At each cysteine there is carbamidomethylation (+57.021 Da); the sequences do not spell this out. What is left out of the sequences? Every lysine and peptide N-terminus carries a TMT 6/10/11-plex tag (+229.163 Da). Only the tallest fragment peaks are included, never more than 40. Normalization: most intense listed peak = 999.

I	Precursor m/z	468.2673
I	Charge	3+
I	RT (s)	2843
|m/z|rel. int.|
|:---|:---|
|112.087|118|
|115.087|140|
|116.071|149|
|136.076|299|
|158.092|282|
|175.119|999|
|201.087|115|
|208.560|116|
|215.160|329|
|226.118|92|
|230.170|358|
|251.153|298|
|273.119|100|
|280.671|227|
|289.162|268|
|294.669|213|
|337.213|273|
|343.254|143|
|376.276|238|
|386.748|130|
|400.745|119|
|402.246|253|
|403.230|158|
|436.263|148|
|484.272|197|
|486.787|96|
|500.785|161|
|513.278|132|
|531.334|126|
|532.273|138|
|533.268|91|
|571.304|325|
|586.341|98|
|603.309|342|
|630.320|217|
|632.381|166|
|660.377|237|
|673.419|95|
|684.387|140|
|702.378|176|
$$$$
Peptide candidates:
- RDSIVAELDR, 99%
Calculated mass: 1401.7779 Da; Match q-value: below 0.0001; Protein match: Coatomer subunit epsilon (COPE, O14579); Residues: 97-106; Residues whose order the peaks leave open: R1-D2, L8-D9
Marked peaks: 112.087 [R-NH3 immonium], 158.092 [y1-NH3], 175.119 [y1], 201.087 [internal AE], 230.170 [intact tag], 251.153 [b2 2+], 273.119 [y2-NH3], 294.669 [b3 2+], 400.745 [b5 2+], 403.230 [y3], 436.263 [b6 2+], 484.272 [b2-NH3], 500.785 [b7 2+], 532.273 [y4], 571.304 [b3-NH3], 603.309 [y5], 684.387 [b4-NH3], 702.378 [y6]
Apparently also in the isolation window: ITSEIPQTER/3 at m/z 468.26, with 531.334 [b3], 533.268 [y4], 630.320 [y5], 660.377 [b4]

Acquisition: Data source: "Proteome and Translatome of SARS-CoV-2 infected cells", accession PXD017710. Taxonomy: Homo sapiens. Digestion: trypsin. The instrument in this experiment was Q Exactive HF; ions were fragmented by HCD.